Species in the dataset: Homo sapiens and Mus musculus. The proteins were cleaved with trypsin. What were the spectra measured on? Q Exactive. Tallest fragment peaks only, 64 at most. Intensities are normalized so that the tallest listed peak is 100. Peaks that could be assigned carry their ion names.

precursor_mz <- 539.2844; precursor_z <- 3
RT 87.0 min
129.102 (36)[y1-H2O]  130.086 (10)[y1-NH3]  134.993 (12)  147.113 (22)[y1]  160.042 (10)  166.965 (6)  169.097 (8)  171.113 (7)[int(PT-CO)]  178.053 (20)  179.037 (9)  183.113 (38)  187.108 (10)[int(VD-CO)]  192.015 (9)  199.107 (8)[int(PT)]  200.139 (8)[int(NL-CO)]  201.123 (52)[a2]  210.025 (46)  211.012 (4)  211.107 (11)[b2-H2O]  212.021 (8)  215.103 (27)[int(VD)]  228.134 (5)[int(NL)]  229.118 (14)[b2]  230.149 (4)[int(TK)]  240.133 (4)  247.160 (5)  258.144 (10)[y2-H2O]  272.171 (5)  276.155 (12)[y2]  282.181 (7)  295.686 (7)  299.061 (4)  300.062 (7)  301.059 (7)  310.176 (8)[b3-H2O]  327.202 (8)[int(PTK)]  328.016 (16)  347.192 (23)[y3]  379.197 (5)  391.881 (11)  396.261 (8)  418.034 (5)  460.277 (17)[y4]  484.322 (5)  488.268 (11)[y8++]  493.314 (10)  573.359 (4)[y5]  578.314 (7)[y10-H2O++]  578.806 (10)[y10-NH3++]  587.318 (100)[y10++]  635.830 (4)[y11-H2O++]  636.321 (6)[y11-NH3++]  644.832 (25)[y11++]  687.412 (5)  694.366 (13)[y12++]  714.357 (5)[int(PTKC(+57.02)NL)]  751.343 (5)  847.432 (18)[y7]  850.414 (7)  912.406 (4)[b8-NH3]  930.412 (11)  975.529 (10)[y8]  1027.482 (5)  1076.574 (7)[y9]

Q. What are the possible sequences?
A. EVVDPTKC(+57.02)NLLAEK (near certain, 99%)

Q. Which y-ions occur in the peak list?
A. y1, y2, y3, y4, y5, y7, y8, y9, y10, y11 and y12.

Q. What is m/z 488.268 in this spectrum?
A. m/z 488.268 is due to y8++, that is, the last 8 residues (KCNLLAEK), charge 2+.

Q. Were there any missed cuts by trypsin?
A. After K7; 1 in total.